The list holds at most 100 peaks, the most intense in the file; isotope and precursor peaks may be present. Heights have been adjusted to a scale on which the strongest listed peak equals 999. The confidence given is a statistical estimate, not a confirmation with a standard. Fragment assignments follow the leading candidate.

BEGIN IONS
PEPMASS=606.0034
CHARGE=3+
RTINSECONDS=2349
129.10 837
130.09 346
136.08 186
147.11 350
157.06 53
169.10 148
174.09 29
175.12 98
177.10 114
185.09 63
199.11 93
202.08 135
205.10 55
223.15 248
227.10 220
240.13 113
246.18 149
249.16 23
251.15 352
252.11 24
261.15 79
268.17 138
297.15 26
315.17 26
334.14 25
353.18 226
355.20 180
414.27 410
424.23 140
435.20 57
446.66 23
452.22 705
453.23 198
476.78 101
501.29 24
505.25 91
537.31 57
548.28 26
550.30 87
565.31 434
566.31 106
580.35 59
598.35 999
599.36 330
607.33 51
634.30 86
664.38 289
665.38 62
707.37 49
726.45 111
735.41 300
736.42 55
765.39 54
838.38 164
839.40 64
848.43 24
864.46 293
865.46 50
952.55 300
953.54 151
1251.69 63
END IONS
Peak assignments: [(147.11, "y1 +K"), (246.18, "y2 +V"), (414.27, "y4 +PA"), (251.15, "y5(2+) +S"), (598.35, "y6 +P"), (726.45, "y7 +K"), (952.55, "y9 +PE"), (476.78, "y9(2+)"), (1251.69, "y12 +VAE"), (202.08, "b2 +NS"), (315.17, "b3 +L"), (452.22, "b4 +H"), (565.31, "b5 +I"), (664.38, "b6 +V"), (735.41, "b7 +A"), (864.46, "b8 +E"), (129.10, "y1-H2O"), (130.09, "y1-NH3"), (580.35, "y6-H2O"), (297.15, "b3-H2O"), (435.20, "b4-NH3"), (548.28, "b5-NH3"), (174.09, "a2"), (537.31, "a5"), (169.10, "int. PA"), (185.09, "int. PS"), (199.11, "int. EP-CO"), (227.10, "int. EP"), (268.17, "int. PAV"), (353.18, "int. PSPA"), (355.20, "int. PEK"), (453.23, "b4 isotope"), (566.31, "b5 isotope"), (599.36, "y6 isotope"), (665.38, "b6 isotope"), (736.42, "b7 isotope"), (865.46, "b8 isotope")]
Putative IDs:
* NSLHIVAEPEKPSPAVK | 0.99
PTMs: none
Precursor error: -0.4 ppm
Matched intensity: 80%
Measured neutral mass: 1814.988 Da
Residues whose order the peaks leave open: N1-S2, P9-E10, P14-A15

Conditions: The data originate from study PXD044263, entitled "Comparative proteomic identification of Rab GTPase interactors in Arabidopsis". Sample organism: Arabidopsis thaliana. Conditions of this sample: strain: Col-0; material: roots; treatment: naphthyl acetic acid; dose: 5 µM; time: 3 days after treatment (17 days growth); medium: 0.3x Murashige and Skoog, 1% sucrose, liquid; extract: anti-GFP co-immunoprecipitation of crosslinked microsomes. The digesting enzyme was trypsin. Measurements were performed with Q Exactive as the instrument.